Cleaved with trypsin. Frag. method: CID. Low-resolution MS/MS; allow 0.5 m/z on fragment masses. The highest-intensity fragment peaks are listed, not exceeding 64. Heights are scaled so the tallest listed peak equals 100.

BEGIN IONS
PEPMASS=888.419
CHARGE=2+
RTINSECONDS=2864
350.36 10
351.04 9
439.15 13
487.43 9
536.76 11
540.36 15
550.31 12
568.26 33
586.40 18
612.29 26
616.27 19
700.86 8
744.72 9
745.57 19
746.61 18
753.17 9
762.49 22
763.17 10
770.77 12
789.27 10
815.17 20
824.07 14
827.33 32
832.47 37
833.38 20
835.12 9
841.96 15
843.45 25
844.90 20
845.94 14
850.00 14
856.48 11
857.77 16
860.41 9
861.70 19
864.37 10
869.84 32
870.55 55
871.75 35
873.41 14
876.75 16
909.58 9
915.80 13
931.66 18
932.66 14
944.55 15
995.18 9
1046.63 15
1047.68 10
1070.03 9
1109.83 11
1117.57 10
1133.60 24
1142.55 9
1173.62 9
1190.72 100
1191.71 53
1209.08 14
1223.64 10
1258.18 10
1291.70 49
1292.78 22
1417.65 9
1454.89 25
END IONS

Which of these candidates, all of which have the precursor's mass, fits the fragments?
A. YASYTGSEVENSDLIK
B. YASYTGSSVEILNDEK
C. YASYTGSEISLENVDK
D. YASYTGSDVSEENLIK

It's D: YASYTGSDVSEENLIK. In terms of matched b and y ions, the counts are 6 for A, 7 for B, 6 for C and 13 for D.

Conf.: 99%
Interpreted peaks: y11 = 1190.72, y11 M+1 = 1191.71, y12 = 1291.70, y7 = 832.47, b5-H2O = 568.26, b8-H2O = 827.33, y13 = 1454.89, y10 = 1133.60, y12 M+1 = 1292.78, y7 M+1 = 833.38, y5 = 616.27, y6 = 745.57, y8 = 931.66, b5 = 586.40, y9 = 1046.63, b9 = 944.55, y9 M+1 = 1047.68, b11-H2O = 1142.55, y4 = 487.43, y11-NH3 = 1173.62